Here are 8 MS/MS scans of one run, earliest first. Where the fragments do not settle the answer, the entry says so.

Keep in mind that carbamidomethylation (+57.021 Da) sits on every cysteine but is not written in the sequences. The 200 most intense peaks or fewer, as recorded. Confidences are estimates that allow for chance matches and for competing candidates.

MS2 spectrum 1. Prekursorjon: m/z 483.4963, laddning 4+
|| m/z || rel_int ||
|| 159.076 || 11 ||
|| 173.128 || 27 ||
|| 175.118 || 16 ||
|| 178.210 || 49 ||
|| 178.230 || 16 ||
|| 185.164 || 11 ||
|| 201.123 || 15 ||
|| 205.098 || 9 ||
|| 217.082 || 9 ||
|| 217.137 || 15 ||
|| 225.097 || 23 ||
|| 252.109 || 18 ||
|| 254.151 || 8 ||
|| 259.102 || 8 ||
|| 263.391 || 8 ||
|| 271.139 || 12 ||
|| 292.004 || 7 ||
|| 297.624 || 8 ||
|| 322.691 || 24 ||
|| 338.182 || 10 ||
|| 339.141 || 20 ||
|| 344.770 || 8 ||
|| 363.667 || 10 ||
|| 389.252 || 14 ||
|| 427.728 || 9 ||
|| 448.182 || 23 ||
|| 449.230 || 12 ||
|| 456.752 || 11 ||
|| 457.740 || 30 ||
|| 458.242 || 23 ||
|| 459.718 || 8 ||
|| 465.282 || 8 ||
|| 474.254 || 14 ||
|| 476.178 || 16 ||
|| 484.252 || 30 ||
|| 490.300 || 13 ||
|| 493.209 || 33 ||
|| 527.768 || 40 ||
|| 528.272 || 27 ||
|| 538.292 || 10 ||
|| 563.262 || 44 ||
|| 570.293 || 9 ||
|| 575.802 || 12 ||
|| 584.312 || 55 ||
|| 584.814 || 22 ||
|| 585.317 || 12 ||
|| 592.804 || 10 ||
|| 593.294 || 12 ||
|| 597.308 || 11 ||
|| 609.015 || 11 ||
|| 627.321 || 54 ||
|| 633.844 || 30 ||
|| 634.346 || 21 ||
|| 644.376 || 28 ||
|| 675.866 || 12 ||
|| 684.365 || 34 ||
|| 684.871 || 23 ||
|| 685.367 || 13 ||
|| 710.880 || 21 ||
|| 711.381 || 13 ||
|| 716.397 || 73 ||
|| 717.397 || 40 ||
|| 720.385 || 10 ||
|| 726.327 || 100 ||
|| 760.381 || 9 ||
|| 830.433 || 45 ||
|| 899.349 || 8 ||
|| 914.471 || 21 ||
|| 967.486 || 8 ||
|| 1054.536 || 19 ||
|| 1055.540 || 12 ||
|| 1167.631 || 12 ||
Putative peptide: ASGNYATVISHNPETK[+114.0429]K, 98%
Protein: Large ribosomal subunit protein uL2 (RPL8, P62917)
Species: Homo sapiens
Explained peaks: y2 +K[+114.0429]K = 389.252, y3 +T = 490.300, y5 +PE = 716.397, y6 +N = 830.433, y7 +H = 967.486, y8 +S = 1054.536, y8++ = 527.768, y9 +I = 1167.631, y9++ = 584.312, y10++ +V = 633.844, y11++ +T = 684.365, b2 +AS = 159.076, b5 +GNY = 493.209, y9-NH3++ = 575.802, y11-NH3++ = 675.866, y12-H2O++ = 710.880, b5-NH3 = 476.178, int(SGN) = 259.102, int(ISH) = 338.182, int(SHN) = 339.141, int(PETK[+114.0429]) = 570.293, y8++ isotope = 528.272, y9++ isotope = 584.814, y9++ 2nd isotope = 585.317, y10++ isotope = 634.346, y11++ isotope = 684.871, y11++ 2nd isotope = 685.367, y12-H2O++ isotope = 711.381, y5 isotope = 717.397, y8 isotope = 1055.540

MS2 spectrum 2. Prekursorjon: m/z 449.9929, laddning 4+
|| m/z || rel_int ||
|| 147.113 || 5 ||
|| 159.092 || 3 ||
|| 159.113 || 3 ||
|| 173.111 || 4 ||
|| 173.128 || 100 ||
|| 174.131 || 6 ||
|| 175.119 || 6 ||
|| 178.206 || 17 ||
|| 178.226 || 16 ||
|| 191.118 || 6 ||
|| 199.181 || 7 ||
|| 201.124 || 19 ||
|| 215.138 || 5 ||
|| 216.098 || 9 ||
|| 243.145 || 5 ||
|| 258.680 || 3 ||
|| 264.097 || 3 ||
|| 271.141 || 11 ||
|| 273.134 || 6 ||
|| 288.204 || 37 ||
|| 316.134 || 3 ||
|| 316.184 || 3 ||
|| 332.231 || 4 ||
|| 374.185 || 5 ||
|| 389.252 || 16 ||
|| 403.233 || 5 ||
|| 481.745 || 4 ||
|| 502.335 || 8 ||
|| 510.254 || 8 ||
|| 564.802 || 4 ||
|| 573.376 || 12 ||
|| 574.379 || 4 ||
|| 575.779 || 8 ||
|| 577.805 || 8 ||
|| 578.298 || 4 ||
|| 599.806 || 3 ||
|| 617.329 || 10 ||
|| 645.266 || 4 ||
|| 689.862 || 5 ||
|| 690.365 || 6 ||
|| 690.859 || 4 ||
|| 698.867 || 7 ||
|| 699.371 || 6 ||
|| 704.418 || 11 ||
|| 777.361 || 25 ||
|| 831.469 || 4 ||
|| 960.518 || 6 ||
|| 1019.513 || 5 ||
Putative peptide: SLSIEIGHEVK[+114.0429]TQNK, 85%
Protein: BET1 homolog (BET1, O15155)
Species: Homo sapiens
Explained peaks: y1 +K = 147.113, y6 = 831.469, y7 +E = 960.518, y9++ +GH = 577.805, y11++ +EI = 698.867, b2 +SL = 201.124, y2-H2O = 243.145, y11-H2O++ = 689.862, y11-NH3++ = 690.365, a2 = 173.128, a2 isotope = 174.131, y11++ isotope = 699.371

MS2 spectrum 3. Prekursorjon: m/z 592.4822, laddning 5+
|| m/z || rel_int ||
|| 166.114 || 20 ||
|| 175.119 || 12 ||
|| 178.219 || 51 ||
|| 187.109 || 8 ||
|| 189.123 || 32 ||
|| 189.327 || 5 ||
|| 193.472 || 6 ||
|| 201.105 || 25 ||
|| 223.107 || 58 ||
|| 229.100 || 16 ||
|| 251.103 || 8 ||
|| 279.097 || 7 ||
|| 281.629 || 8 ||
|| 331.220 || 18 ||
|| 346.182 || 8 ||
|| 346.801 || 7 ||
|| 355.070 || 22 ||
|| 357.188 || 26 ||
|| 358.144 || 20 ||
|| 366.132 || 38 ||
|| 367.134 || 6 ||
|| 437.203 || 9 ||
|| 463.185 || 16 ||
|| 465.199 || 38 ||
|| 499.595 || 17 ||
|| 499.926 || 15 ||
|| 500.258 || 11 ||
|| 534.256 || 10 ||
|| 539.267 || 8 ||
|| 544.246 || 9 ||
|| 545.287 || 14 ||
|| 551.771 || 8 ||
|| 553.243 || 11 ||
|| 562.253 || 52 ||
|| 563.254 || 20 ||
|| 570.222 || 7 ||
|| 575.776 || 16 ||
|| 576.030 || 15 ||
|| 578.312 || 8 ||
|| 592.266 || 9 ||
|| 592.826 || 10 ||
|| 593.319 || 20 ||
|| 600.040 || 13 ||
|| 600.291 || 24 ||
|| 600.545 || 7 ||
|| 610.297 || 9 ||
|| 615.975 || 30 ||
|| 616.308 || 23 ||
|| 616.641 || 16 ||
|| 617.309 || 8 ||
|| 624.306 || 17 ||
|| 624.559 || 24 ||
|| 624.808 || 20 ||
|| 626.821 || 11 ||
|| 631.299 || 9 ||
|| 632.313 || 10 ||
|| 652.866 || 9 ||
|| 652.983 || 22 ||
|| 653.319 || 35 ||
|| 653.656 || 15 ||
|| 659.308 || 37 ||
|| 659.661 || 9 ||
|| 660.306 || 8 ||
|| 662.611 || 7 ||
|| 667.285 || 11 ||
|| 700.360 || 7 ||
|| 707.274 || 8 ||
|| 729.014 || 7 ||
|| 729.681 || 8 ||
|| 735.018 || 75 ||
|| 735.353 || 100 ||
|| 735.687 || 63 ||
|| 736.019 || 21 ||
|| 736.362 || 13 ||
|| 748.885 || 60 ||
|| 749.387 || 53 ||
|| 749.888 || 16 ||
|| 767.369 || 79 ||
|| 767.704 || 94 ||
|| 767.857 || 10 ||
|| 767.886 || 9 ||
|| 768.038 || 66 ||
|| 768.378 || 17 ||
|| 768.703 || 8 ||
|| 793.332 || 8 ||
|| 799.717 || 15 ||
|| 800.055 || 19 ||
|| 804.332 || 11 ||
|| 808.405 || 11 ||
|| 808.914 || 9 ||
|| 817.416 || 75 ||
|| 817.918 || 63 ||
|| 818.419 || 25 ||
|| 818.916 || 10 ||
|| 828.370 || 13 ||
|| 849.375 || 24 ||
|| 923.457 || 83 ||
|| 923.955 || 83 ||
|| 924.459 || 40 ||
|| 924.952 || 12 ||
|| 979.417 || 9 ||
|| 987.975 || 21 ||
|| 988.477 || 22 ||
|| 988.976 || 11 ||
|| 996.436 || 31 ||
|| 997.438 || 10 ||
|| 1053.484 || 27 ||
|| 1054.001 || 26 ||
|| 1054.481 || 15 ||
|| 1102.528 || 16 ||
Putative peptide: SYDVPPPPMEPDHPFYSNISK[+114.0429]DRR, 99%
Explained peaks: y1 +R = 175.119, y2 +R = 331.220, y2++ = 166.114, y8++ = 545.287, y9++ +Y = 626.821, y10++ +F = 700.360, y11++ +P = 748.885, y11+++ = 499.595, y12++ +H = 817.416, y14++ +PD = 923.457, y14+++ = 615.975, y15++ +E = 987.975, y16++ +M = 1053.484, y17+++ +P = 735.018, y18+++ +P = 767.369, y19+++ +P = 799.717, b2 +SY = 251.103, b3 +D = 366.132, b4 +V = 465.199, b5 +P = 562.253, b6 +P = 659.308, y12-H2O++ = 808.405, b5-H2O = 544.246, a2 = 223.107, a4 = 437.203, a5 = 534.256, int(PM-CO) = 201.105, int(PM) = 229.100, int(YD) = 279.097, int(PME) = 358.144, int(PMEPD) = 570.222, b3 isotope = 367.134, y11+++ isotope = 499.926, y11+++ 2nd isotope = 500.258, b5 isotope = 563.254, y14+++ isotope = 616.308, y14+++ 2nd isotope = 616.641, b6 isotope = 660.306, y17+++ isotope = 735.353, y17+++ 2nd isotope = 735.687, y17+++ 3rd isotope = 736.019, y11++ isotope = 749.387, y11++ 2nd isotope = 749.888, y18+++ isotope = 767.704, y18+++ 2nd isotope = 768.038, y18+++ 3rd isotope = 768.378, y19+++ isotope = 800.055, y12-H2O++ isotope = 808.914, y12++ isotope = 817.918, y12++ 2nd isotope = 818.419, y12++ 3rd isotope = 818.916, y14++ isotope = 923.955, y14++ 2nd isotope = 924.459, y15++ isotope = 988.477, y15++ 2nd isotope = 988.976

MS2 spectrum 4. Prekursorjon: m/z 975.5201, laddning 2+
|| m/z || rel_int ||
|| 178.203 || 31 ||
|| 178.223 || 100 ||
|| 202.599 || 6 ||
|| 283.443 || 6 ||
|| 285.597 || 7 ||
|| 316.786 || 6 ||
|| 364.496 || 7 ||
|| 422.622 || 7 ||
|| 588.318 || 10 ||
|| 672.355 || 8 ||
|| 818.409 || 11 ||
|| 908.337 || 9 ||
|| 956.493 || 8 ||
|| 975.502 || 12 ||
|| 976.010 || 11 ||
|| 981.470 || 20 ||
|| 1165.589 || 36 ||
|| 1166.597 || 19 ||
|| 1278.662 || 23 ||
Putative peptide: VASATK[+114.0429]IALYETPTGWK, 90%
Protein: Phosphoglucomutase-1 (PGM1, P36871)
Species: Homo sapiens
Explained peaks: y5 = 588.318, y7 +ET = 818.409, y8 +Y = 981.470, y10 +AL = 1165.589, y11 +I = 1278.662, b6 = 672.355, y10 isotope = 1166.597

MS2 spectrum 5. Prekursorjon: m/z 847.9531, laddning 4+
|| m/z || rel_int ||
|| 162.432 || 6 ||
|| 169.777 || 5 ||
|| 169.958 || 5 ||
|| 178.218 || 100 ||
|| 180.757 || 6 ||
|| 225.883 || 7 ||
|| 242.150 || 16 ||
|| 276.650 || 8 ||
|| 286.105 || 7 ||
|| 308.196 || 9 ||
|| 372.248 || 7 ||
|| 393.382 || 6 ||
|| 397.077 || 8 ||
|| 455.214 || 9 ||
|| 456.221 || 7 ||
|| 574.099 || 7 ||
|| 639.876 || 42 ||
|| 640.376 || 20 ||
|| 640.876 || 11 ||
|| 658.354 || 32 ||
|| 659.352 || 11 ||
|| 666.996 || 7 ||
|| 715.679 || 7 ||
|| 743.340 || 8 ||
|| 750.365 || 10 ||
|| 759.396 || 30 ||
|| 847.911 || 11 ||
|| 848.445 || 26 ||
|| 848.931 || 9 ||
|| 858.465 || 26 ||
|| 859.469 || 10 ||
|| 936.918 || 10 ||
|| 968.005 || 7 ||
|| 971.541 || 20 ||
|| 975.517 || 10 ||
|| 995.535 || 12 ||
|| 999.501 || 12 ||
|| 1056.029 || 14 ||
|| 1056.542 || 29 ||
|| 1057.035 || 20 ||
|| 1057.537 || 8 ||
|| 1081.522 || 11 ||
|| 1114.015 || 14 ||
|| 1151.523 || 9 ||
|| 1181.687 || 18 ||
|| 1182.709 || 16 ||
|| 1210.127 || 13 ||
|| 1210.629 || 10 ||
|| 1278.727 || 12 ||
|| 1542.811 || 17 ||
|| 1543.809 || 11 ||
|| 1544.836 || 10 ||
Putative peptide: LQEVFGHAIK[+114.0429]AAYPDLENPPLLVTPSQQAK, 90%
Protein: Arginine--tRNA ligase, cytoplasmic (RARS1, P54136)
Species: Homo sapiens
Explained peaks: y6 = 658.354, y7 +T = 759.396, y8 +V = 858.465, y9 +L = 971.541, y11 +PL = 1181.687, y12 +P = 1278.727, y12++ = 639.876, b2 +LQ = 242.150, b9 = 995.535, b13 = 1542.811, b18++ = 1056.029, int(PPL) = 308.196, int(PDLE) = 455.214, y12++ isotope = 640.376, y12++ 2nd isotope = 640.876, y6 isotope = 659.352, y8 isotope = 859.469, b13 isotope = 1543.809

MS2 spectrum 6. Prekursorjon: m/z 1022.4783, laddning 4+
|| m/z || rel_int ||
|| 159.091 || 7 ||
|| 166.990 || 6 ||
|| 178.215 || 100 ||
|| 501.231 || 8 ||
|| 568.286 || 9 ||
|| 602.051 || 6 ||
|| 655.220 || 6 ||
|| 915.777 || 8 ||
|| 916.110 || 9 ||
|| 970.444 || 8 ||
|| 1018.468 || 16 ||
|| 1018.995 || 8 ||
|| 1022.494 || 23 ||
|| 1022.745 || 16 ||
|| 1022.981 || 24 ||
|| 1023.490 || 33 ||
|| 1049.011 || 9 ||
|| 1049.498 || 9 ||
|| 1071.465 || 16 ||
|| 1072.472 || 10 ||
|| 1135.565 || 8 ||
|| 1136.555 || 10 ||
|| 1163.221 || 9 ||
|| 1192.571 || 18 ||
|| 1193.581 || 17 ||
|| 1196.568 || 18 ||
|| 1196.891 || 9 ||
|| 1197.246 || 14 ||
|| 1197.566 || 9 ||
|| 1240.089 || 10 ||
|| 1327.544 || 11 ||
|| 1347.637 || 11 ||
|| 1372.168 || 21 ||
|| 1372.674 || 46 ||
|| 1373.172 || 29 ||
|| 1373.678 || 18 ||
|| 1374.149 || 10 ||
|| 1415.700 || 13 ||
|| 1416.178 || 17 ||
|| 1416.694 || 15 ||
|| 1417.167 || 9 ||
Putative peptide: TPSNTPSAEADWSPGLELHPDYK[+114.0429]TWGPEQVCSFLR, 60%
Explained peaks: y9 = 1135.565, y9++ = 568.286, y10 +G = 1192.571, y16++ = 1049.011, y22++ = 1372.168, y23++ +S = 1415.700, b5 = 501.231, b11 = 1071.465, b13-NH3 = 1327.544, immonium W = 159.091, b11 isotope = 1072.472, y10 isotope = 1193.581, y22++ isotope = 1372.674, y22++ 2nd isotope = 1373.172, y22++ 3rd isotope = 1373.678

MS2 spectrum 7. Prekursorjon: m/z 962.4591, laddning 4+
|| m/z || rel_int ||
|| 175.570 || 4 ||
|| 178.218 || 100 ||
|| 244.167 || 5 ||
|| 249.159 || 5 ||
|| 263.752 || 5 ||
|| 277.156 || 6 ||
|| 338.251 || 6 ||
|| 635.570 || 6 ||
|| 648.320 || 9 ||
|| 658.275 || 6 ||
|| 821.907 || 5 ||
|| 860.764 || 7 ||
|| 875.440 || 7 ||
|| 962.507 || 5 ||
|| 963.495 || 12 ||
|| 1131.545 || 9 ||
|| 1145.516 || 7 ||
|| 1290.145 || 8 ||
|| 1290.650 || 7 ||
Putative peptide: LYVTYFGGDEAAGLEADLECK[+114.0429]QIWQNLGLDDTK, 60%
Explained peaks: y6 = 648.320, y8 +NL = 875.440, b2 +LY = 277.156, b10 = 1145.516, a2 = 249.159

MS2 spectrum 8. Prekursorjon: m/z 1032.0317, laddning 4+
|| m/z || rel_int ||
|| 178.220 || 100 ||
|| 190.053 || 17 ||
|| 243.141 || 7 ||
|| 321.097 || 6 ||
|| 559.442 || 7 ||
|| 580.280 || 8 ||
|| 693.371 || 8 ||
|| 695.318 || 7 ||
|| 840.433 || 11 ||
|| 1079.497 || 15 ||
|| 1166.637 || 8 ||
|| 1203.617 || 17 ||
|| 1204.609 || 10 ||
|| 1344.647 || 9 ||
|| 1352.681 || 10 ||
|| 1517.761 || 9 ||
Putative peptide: [+42.0106]-M[+15.9949]MPTPVILLK[+114.0429]EGTDSSQGIPQLVSNISACQVIAEAVR, 55%; alternatively [+42.0106]-MM[+15.9949]PTPVILLK[+114.0429]EGTDSSQGIPQLVSNISACQVIAEAVR, 5%
Explained peaks (first sequence): y11 = 1203.617, y14 +SNI = 1517.761, b1 +[+42.0106]-M[+15.9949] = 190.053, b2 +M = 321.097, y11 isotope = 1204.609
Probable second peptide in the scan: DAAHLVNQDDPNVLEIWNLVFIQYNR/3 at m/z 1032.86, with y4 = 580.280, y5 = 693.371, y6 = 840.433, y9 = 1166.637

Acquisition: Source organism: Homo sapiens. The sample: strain: HEK293T; material: cells; genotype: mysterin RING finger mutant (H4014N) overexpression; extract: K-ε-GG ubiquitin remnant peptide enrichment. Enzymatic digestion was performed using trypsin. Measured on Orbitrap Fusion Lumos (HCD).